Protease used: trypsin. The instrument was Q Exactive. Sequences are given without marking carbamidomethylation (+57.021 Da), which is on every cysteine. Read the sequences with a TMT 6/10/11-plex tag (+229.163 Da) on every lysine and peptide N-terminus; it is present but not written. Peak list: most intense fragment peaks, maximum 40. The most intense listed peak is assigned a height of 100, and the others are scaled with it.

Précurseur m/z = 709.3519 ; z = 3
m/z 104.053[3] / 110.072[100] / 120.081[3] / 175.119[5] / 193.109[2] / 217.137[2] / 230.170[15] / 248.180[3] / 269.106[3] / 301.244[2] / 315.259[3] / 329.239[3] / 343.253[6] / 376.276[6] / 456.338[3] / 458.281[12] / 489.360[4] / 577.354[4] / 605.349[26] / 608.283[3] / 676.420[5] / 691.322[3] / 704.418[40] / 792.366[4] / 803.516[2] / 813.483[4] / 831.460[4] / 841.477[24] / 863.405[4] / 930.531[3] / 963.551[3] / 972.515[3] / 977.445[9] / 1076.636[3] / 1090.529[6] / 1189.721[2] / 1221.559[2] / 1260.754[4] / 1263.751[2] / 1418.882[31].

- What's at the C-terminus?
  R, arginine.

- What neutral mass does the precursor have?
  The neutral mass is 2125.034 Da, from (m/z − 1.00728) × 3.

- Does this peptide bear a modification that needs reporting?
  Yes, this peptide has oxidation on M11.

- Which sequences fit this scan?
  VEFVHMLNATM[Oxidation]CATTR (95%)

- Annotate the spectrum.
  immonium H = 110.072 | b4 = 704.418 | b3 = 605.349 | b5 = 841.477 | cleaved tag = 230.170 | b2 = 458.281 | y9-CH4SO = 977.445 | y10-CH4SO = 1090.529 | y1 = 175.119 | a4 = 676.420 | y7-CH4SO = 792.366 | y8-CH4SO = 863.405 | a3 = 577.354 | a5 = 813.483 | b6 = 972.515 | b1 = 329.239 | immonium M = 104.053 | immonium F = 120.081 | y6-CH4SO = 691.322 | int HM = 269.106 | y5 = 608.283 | a1 = 301.244

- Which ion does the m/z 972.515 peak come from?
  That peak, m/z 972.515, is b6: the first 6 residues (VEFVHM), charge 1+.

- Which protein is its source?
  Serine--tRNA ligase, cytoplasmic (SARS1, P49591), residues 420 to 435.